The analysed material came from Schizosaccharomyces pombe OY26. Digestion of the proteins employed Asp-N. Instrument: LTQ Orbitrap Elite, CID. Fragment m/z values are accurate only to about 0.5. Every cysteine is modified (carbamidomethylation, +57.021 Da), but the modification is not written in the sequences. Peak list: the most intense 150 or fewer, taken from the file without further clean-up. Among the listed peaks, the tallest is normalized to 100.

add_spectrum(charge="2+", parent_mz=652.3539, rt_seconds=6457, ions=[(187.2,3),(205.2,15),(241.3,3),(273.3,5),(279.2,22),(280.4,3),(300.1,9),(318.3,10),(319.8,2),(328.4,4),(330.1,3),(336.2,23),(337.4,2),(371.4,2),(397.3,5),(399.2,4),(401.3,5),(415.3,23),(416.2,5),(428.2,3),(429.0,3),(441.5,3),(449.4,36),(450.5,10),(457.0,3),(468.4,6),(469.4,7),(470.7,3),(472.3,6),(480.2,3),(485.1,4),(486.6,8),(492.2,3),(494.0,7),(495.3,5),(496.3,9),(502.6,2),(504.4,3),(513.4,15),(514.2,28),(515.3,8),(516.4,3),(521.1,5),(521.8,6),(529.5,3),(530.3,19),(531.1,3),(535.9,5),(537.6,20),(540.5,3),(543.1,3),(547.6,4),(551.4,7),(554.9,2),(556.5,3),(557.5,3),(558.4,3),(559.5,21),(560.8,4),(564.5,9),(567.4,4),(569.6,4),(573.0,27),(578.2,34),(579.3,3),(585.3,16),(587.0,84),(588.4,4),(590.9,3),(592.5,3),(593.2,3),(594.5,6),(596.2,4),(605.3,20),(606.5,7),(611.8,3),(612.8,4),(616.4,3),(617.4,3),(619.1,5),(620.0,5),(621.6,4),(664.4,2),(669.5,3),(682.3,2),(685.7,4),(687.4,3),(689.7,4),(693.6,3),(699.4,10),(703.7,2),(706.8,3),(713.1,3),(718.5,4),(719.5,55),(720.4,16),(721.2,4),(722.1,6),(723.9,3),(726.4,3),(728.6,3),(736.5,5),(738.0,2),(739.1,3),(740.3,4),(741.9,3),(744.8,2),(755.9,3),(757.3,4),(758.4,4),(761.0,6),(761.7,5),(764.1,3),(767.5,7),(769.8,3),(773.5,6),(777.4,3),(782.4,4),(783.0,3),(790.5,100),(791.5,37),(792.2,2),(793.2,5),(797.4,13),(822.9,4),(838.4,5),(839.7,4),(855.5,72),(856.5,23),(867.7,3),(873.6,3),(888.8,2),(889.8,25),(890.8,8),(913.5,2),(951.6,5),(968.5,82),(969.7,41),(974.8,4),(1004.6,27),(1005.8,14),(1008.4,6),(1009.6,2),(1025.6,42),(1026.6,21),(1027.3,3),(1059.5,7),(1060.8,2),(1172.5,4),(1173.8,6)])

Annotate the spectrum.
187.2 b2; 279.2 y2; 300.1 b3; 318.3 y3-H2O; 336.2 y3; 397.3 b4-H2O; 415.3 b4; 416.2 b4 M+1; 449.4 y4; 450.5 y4 M+1; 496.3 b5-H2O; 513.4 b10++; 514.2 b5; 515.3 b5 M+1; 559.5 y10++; 585.3 b6; 587.0 b11++; 588.4 y5-NH3; 605.3 y5; 606.5 y5 M+1; 682.3 b7-NH3; 699.4 b7; 719.5 y6; 720.4 y6 M+1; 773.5 y7-NH3; 790.5 y7; 791.5 y7 M+1; 855.5 b8; 856.5 b8 M+1; 889.8 y8; 890.8 y8 M+1; 968.5 b9; 969.7 b9 M+1; 1004.6 y9; 1005.8 y9 M+1; 1025.6 b10; 1026.6 b10 M+1

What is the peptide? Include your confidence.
{"DALDVANRIGFL": "secure, 99%"}